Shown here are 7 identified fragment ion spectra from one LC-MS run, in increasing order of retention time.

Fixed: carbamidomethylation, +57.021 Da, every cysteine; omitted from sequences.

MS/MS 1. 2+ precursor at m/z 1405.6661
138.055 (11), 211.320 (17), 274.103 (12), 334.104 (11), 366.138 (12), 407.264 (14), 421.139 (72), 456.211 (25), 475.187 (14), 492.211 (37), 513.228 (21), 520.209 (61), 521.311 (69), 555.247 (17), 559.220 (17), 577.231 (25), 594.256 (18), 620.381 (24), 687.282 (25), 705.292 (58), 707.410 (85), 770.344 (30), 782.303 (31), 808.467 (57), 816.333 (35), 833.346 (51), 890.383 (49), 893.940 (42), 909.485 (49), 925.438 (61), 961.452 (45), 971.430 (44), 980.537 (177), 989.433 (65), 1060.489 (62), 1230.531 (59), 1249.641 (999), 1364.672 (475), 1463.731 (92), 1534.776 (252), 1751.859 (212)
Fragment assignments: y3 (407.264), y4 (521.311), y5 (620.381), y6 (707.410), y7 (808.467), y9 (980.537), y12 (1249.641), y13 (1364.672), y14 (1463.731), y15 (1534.776), b3 (274.103), b4 (421.139), b5 (520.209), b6 (577.231), b7 (705.292), b9 (833.346), b10 (890.383), b11 (989.433), b12 (1060.489), b5-64 (456.211), b6-64 (513.228), b6-18 (559.220), b7-18 (687.282), b9-17 (816.333), b11-64 (925.438), b11-18 (971.430), a5 (492.211), GEM[Oxidation] internal (334.104)
Top candidate: SGEM[Oxidation]VGQGAGVASEAVDGPDATTSVNFLK
Match confidence: 99%
Modified residues: oxidation on M4

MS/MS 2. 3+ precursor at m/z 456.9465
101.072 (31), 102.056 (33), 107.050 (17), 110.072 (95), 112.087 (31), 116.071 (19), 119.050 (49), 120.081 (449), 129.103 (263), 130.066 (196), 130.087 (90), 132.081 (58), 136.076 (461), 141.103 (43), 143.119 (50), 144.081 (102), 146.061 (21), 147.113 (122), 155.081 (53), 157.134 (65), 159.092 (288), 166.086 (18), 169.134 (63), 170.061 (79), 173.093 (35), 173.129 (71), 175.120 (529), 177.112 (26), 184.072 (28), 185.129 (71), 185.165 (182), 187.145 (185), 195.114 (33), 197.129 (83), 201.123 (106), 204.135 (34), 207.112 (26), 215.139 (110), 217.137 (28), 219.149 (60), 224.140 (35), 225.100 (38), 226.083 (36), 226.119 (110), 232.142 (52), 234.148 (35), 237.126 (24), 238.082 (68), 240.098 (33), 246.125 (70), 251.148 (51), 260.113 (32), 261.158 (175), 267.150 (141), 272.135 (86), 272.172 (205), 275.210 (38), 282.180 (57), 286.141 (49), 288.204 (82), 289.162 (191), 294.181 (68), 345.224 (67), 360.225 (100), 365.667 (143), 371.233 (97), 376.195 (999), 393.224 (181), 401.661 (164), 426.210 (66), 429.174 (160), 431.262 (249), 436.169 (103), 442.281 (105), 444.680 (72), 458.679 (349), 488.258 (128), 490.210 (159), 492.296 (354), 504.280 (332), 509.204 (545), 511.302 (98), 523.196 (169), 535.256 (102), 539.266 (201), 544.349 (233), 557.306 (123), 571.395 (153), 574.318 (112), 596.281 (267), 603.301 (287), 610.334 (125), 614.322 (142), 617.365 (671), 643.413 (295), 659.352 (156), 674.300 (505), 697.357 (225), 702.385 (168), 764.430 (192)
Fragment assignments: y1 (147.113), y2 (261.158), y3 (360.225), y4 (431.262), y5 (544.349), y6 (643.413), b2 (215.139), b4 (371.233), y1-18 (129.103), y1-17 (130.087), b2-18 (197.129), a2 (187.145), immonium Q (101.072)
Top candidate: TLGVNQLVIAVNK
Match confidence: 90%
Modified residues: none

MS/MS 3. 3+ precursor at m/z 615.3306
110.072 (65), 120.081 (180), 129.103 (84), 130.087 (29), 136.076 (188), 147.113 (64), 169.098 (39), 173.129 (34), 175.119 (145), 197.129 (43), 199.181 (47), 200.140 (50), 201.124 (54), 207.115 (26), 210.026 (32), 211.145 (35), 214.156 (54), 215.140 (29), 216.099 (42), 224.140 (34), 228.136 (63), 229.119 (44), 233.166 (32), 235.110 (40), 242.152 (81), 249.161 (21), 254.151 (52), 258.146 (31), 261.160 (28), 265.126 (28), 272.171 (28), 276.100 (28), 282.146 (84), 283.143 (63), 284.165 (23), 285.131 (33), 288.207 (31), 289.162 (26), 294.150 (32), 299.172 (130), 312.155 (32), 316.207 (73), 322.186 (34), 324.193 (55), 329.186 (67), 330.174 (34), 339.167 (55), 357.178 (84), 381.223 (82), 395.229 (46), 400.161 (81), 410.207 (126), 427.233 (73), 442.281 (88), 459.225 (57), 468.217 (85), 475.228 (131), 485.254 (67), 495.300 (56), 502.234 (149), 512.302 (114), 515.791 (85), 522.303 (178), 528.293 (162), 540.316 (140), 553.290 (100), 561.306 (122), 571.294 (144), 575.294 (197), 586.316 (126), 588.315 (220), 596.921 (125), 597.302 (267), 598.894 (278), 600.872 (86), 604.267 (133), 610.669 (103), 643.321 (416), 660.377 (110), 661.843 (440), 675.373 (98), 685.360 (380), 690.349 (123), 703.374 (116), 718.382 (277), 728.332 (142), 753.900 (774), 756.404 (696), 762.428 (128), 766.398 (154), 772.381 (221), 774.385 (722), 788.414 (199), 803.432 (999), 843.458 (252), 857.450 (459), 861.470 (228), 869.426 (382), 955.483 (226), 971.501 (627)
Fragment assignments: y1 (147.113), y3 (381.223), y4 (528.293), y5 (643.321), y6 (756.404), y7 (857.450), y8 (971.501), y10(2+) (571.294), b3 (299.172), b4 (427.233), b5 (540.316), b6 (703.374), y1-18 (129.103), y1-17 (130.087), b3-17 (282.146), b4-17 (410.207), b5-18 (522.303), b6-18 (685.360), DFH internal (400.161), immonium H (110.072), immonium F (120.081), immonium Y (136.076)
Top candidate: QGIQIYAVNTIDFHPK
Match confidence: 98%
Modified residues: none

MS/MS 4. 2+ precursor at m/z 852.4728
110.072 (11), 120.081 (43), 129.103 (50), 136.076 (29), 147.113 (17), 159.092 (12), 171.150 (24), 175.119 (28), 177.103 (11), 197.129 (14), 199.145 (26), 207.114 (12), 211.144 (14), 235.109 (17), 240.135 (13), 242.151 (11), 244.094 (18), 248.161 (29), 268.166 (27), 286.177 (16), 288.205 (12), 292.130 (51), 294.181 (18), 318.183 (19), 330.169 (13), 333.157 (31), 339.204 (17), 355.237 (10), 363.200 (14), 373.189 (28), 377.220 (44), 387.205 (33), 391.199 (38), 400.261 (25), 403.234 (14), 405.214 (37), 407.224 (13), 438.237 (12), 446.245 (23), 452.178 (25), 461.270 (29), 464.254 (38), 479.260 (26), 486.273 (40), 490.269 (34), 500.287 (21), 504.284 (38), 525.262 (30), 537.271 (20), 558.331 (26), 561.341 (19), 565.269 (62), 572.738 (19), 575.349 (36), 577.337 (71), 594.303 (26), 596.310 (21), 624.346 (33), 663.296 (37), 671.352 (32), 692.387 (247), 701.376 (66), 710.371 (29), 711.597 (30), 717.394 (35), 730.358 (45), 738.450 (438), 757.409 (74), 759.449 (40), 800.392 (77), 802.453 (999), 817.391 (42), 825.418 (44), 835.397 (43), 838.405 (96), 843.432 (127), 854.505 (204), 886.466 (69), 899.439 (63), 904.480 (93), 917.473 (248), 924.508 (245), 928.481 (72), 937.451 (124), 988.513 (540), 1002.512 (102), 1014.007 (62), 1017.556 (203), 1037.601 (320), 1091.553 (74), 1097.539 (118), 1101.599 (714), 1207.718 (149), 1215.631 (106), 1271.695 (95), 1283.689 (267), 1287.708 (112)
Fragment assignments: y1 (147.113), y4 (464.254), y5 (577.337), y7 (802.453), y8 (917.473), y9 (988.513), y10 (1101.599), y12 (1271.695), b2 (199.145), b3 (286.177), b5 (490.269), y1-18 (129.103), y4-18 (446.245), y7-64 (738.450), y10-64 (1037.601), y13-17(2+) (701.376), b3-18 (268.166), a2 (171.150), SFG internal (292.130), FGI internal (318.183), PQL internal (339.204), GIIA internal (355.237), VSFG internal (391.199), SFGI internal (405.214), immonium F (120.081)
Top candidate: VVSFGIIADPQLGM[Oxidation]LK
Match confidence: 99%
Modified residues: oxidation on M14
Another precursor seems to contribute: KISELDAFLKEPALNEANLSNLK (3+, m/z 853.13): y4 (461.270), b7 (757.409), b8 (904.480), b9 (1017.556), y12 (1283.689)

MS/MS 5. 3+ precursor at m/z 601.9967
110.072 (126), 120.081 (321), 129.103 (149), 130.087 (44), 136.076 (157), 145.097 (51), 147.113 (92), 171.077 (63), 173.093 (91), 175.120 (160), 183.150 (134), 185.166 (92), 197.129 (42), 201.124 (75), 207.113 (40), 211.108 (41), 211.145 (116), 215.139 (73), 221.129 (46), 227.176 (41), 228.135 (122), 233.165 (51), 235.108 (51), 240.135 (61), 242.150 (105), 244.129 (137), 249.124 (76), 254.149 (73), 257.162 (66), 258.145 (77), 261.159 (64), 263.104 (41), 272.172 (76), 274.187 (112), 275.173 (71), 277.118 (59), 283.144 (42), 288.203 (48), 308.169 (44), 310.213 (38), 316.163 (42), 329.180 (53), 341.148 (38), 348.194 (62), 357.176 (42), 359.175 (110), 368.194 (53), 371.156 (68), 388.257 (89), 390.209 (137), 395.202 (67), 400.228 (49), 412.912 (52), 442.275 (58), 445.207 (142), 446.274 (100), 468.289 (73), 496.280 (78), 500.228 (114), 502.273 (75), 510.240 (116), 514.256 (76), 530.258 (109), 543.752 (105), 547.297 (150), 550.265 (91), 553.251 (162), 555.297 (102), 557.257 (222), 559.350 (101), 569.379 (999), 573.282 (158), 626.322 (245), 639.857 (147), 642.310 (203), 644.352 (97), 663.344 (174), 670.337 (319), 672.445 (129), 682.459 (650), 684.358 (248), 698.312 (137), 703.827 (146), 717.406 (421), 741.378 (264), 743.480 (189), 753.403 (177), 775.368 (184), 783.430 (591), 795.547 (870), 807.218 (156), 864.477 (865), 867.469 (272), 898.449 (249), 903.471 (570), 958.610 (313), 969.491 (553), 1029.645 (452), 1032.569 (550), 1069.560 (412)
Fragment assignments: y1 (147.113), y2 (275.173), y3 (388.257), y6 (717.406), y7 (864.477), y9 (1032.569), b2 (228.135), b3 (359.175), b6 (644.352), y1-18 (129.103), y1-17 (130.087), y2-18 (257.162), y2-17 (258.145), b2-17 (211.108), b5-18 (555.297), b10-18 (1069.560), AQPA internal (368.194), PAFE internal (445.207), immonium F (120.081)
Top candidate: VQMLTAQPAFESLLQK
Match confidence: 99%
Modified residues: none
Another precursor seems to contribute: TAAYLIPLLAR (2+, m/z 601.37): b2 (173.093), y1 (175.120), b3 (244.129), y5 (569.379), y6 (682.459), y7 (795.547), y8 (958.610), y9 (1029.645)

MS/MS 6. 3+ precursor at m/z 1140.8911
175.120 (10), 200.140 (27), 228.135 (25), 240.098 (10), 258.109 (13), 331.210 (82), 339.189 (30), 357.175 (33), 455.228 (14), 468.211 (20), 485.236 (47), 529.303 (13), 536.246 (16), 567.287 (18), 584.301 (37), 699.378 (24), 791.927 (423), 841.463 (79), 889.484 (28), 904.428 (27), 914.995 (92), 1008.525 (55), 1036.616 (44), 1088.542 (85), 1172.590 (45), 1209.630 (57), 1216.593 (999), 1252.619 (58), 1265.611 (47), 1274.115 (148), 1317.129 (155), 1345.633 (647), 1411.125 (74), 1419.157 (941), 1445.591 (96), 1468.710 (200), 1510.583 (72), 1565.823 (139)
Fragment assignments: y1 (175.120), y3 (331.210), y7 (699.378), y15(2+) (791.927), y16(2+) (841.463), y17(2+) (914.995), y21(2+) (1216.593), y23(2+) (1317.129), y24(2+) (1345.633), y26(2+) (1468.710), b2 (228.135), b3 (357.175), b4 (485.236), b5 (584.301), y15-17 (1565.823), b4-17 (468.211), a2 (200.140), EQ-18 internal (240.098), EQ internal (258.109)
Top candidate: NIEQVFGSNPCCWFVPVQFAANRPVGDGVR
Match confidence: 90%
Modified residues: only the fixed ones

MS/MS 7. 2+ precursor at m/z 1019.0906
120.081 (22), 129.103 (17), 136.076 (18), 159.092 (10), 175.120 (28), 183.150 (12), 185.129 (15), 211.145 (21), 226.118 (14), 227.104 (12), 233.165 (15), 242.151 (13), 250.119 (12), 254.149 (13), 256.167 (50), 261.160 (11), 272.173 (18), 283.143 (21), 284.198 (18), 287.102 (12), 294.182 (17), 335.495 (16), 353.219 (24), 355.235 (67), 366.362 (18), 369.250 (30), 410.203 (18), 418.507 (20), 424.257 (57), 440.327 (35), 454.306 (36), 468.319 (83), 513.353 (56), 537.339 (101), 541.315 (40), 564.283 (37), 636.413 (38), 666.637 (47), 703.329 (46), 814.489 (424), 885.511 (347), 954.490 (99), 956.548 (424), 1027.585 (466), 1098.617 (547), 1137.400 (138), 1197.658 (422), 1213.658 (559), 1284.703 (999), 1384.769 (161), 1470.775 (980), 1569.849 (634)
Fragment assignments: y1 (175.120), y8 (814.489), y9 (885.511), y10 (956.548), y11 (1027.585), y12 (1098.617), y13 (1213.658), y14 (1284.703), y16 (1470.775), y17 (1569.849), b2 (185.129), b3 (256.167), b4 (369.250), b5 (468.319), b7-18 (636.413), PL-28 internal (183.150), PL internal (211.145), ALV internal (284.198), AAPL internal (353.219), AALV internal (355.235)
Top candidate: LAALVVSVADAAAAPLASAVTR
Match confidence: 99%
Modified residues: none

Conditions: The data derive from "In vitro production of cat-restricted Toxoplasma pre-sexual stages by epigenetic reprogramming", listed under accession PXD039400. The study covers Homo sapiens and Toxoplasma gondii RH. Sample details: strain: RH AP2XII-1 mAID / AP2XI-2 mAID; material: infected human foreskin fibroblast cells; genotype: AP2XII-1 and AP2XI-2 conditional double knockdown (auxin-inducible degron); treatment: indole-3-acetic acid (AP2 depletion); time: 48 h; medium: DMEM with 10% fetal bovine serum. The digestion used trypsin. Instrument | Q Exactive HF.